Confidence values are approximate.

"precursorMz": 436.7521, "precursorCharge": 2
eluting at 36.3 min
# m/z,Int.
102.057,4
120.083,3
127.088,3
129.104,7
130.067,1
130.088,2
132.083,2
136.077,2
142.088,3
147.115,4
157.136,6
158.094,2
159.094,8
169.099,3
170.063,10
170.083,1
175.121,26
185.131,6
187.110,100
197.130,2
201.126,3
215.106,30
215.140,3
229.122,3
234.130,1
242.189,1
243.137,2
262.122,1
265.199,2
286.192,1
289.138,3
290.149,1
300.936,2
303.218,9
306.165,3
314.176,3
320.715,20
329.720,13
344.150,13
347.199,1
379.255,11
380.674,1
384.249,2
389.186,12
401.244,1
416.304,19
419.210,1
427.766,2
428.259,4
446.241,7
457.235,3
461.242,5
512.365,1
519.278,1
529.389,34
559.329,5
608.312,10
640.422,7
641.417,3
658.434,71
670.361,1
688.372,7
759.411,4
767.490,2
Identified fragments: 102.057 Imm-E, 157.136 a2, 158.094 y1-17, 175.121 y1, 185.131 b2, 290.149 y2, 314.176 b3, 446.241 y4, 559.329 y5, 670.361 y6-18, 688.372 y6, 759.411 y7
Match: LAEIGVDR
Confidence: 0.99
PTMs: none
Monoisotopic mass: 871.4763 Da
Source protein: Peptidase U32 family protein (RAK27_03600, A0AAW9JR09)
Protein's organism: Carnobacterium maltaromaticum
Observed mass: 871.490 Da
Further peaks fit a co-eluting peptide: DVELLKR/2 at m/z 436.77, with 215.106 b2, 303.218 y2, 344.150 b3, 416.304 y3, 457.235 b4, 529.389 y4, 658.434 y5

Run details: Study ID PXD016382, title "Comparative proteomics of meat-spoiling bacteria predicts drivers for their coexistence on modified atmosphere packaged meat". Sample conditions: material: bacterial cells; medium: meat simulation medium; time: exponential growth phase. For digestion, trypsin was used. Spectra were recorded on Q Exactive HF-X using HCD fragmentation.